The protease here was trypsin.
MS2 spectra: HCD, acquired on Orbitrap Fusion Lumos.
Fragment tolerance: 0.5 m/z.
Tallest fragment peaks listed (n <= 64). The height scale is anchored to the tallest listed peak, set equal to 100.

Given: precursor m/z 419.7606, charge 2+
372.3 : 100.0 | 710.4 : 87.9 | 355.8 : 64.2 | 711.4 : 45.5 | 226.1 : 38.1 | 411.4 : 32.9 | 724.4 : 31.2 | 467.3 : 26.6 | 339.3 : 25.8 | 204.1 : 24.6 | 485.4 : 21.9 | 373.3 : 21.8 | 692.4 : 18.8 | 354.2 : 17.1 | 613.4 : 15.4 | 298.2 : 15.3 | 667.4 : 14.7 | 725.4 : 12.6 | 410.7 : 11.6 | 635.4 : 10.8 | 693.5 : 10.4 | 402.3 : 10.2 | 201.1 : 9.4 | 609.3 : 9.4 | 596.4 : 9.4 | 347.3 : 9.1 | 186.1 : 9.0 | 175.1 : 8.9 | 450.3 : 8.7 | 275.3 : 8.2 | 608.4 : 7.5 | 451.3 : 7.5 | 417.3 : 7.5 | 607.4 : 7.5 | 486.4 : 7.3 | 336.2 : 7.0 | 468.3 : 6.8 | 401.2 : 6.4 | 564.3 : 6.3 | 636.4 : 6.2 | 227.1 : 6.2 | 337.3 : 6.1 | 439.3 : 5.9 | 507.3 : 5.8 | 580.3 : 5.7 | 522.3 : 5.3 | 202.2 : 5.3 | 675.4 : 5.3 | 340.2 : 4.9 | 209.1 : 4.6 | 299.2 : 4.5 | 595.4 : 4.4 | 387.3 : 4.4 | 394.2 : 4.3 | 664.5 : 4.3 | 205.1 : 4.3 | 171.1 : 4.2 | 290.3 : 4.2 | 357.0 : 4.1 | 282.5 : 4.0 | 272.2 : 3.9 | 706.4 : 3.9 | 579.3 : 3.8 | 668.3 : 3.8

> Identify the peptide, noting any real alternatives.
KPQIPAGK (0.99)

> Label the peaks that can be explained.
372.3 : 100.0 y4+ | 710.4 : 87.9 y7+ | 355.8 : 64.2 y7++ | 711.4 : 45.5 y7+ isotope | 226.1 : 38.1 b2+ | 411.4 : 32.9 unknown | 724.4 : 31.2 unknown | 467.3 : 26.6 b4+ | 339.3 : 25.8 unknown | 204.1 : 24.6 y2+ | 485.4 : 21.9 y5+ | 373.3 : 21.8 y4+ isotope | 692.4 : 18.8 b7+ | 354.2 : 17.1 b3+ | 613.4 : 15.4 y6+ | 298.2 : 15.3 unknown | 667.4 : 14.7 unknown | 725.4 : 12.6 unknown | 410.7 : 11.6 precursor-H2O++ | 635.4 : 10.8 b6+ | 693.5 : 10.4 unknown | 402.3 : 10.2 unknown | 201.1 : 9.4 unknown | 609.3 : 9.4 unknown | 596.4 : 9.4 unknown | 347.3 : 9.1 unknown | 186.1 : 9.0 y2-H2O+ | 175.1 : 8.9 unknown | 450.3 : 8.7 b4-NH3+ | 275.3 : 8.2 y3+ | 608.4 : 7.5 unknown | 451.3 : 7.5 unknown | 417.3 : 7.5 unknown | 607.4 : 7.5 a6+ | 486.4 : 7.3 y5+ isotope | 336.2 : 7.0 b3-H2O+ | 468.3 : 6.8 unknown | 401.2 : 6.4 unknown | 564.3 : 6.3 b5+ | 636.4 : 6.2 unknown | 227.1 : 6.2 unknown | 337.3 : 6.1 unknown | 439.3 : 5.9 a4+ | 507.3 : 5.8 unknown | 580.3 : 5.7 unknown | 522.3 : 5.3 unknown | 202.2 : 5.3 unknown | 675.4 : 5.3 b7-NH3+ | 340.2 : 4.9 unknown | 209.1 : 4.6 b2-NH3+ | 299.2 : 4.5 unknown | 595.4 : 4.4 y6-H2O+ | 387.3 : 4.4 unknown | 394.2 : 4.3 unknown | 664.5 : 4.3 unknown | 205.1 : 4.3 unknown | 171.1 : 4.2 unknown | 290.3 : 4.2 unknown | 357.0 : 4.1 unknown | 282.5 : 4.0 unknown | 272.2 : 3.9 unknown | 706.4 : 3.9 unknown | 579.3 : 3.8 unknown | 668.3 : 3.8 unknown

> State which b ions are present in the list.
b2, b3, b4, b5, b6 and b7.

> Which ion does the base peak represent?
The peak at m/z 372.3 belongs to y4+, i.e. the last 4 residues (PAGK), charge 1+.

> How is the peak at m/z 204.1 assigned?
Assignment for m/z 204.1: y2+, i.e. the last 2 residues (GK), charge 1+.

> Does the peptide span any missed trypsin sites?
It has none.